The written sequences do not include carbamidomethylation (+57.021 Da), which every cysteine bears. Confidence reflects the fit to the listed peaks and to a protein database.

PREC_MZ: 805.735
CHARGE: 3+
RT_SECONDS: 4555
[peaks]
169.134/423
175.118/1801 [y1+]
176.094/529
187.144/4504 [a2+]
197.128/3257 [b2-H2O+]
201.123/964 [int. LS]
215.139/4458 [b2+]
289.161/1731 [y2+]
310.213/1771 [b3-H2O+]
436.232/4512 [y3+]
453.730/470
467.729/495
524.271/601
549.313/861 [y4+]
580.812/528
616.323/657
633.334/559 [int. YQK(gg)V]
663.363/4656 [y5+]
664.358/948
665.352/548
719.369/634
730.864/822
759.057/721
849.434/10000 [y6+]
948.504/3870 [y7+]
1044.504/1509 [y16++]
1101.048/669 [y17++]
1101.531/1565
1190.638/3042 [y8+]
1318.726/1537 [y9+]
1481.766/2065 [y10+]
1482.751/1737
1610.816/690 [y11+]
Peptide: ITLSSSSEEYQK(gg)VWNIFNR
Chance of being right: 99%
Molecular formula: C107H163N29O35; Theoretical neutral mass: 2414.1866 Da; Explained intensity: 83%; Bonds covered: 13 of 18; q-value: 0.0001; Organism: Mus musculus; Neutral mass: 2414.183 Da

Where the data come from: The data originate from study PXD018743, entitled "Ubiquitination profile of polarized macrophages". Sample source (organism): Mus musculus. Recorded for this sample: material: macrophages; treatment: lipopolysaccharide; extract: K-ε-GG ubiquitin remnant peptide enrichment. Cleavage enzyme: trypsin. The instrument in this experiment was Q Exactive; ions were fragmented by HCD.